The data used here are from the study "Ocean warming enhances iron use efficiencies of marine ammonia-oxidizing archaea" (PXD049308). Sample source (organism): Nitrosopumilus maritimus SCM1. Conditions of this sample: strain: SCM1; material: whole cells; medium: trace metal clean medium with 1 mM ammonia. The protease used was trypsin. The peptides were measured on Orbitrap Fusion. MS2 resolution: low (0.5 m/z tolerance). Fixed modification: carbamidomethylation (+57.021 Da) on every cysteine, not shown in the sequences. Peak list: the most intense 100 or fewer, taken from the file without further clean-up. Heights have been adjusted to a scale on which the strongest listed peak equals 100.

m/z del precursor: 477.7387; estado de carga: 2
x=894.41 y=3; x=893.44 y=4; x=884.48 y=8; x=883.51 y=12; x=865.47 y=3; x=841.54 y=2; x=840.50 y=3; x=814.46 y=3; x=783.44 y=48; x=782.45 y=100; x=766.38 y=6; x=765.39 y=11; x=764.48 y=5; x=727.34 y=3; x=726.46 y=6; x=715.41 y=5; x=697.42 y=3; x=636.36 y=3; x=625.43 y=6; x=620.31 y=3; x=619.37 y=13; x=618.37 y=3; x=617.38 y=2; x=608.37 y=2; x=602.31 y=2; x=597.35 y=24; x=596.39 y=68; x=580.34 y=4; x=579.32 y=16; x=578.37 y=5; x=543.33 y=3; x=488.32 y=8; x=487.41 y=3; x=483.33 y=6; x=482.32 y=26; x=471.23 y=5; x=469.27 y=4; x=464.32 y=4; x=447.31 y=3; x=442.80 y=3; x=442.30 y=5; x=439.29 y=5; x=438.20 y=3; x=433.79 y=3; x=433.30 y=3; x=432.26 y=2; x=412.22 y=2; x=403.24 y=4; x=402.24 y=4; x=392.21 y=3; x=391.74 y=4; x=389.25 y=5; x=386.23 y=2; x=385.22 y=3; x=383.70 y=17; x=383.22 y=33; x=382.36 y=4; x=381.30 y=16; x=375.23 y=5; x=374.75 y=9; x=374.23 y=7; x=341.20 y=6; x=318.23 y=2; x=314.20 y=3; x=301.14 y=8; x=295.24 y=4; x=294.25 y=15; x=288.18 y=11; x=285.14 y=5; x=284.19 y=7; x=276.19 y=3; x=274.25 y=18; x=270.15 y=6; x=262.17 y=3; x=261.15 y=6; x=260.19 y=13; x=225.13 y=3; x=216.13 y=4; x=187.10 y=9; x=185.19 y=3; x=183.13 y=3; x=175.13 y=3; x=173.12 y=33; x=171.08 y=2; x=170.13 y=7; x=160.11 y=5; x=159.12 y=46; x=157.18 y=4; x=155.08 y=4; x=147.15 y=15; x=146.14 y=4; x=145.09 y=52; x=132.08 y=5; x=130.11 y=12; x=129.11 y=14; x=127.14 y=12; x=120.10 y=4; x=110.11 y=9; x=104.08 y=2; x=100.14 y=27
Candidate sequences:
#1 ATWNTSFK - 0.99
Mods: none
Molecular formula: C44H63N11O13
Calculated monoisotopic mass: 953.4607 Da
Precursor mass error: +2.3 ppm
Explained intensity: 57%
Cleavages seen: 7 of 7
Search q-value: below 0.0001
Precursor neutral mass: 953.463 Da
Residues whose order the peaks leave open: none
Identified fragments: 120.10 imm F, 129.11 y1-H2O+, 145.09 a2+, 147.15 y1+, 155.08 b2-H2O+, 159.12 imm W, 173.12 b2+, 276.19 y2-H2O+, 294.25 y2+, 341.20 b3-H2O+, 381.30 y3+, 382.36 y3+ M+1, 464.32 y4-H2O+, 482.32 y4+, 483.33 y4+ M+1, 578.37 y5-H2O+, 579.32 y5-NH3+, 580.34 y5-NH3+ M+1, 596.39 y5+, 597.35 y5+ M+1, 764.48 y6-H2O+, 765.39 y6-NH3+, 766.38 y6-NH3+ M+1, 782.45 y6+, 783.44 y6+ M+1, 865.47 y7-H2O+, 883.51 y7+, 884.48 y7+ M+1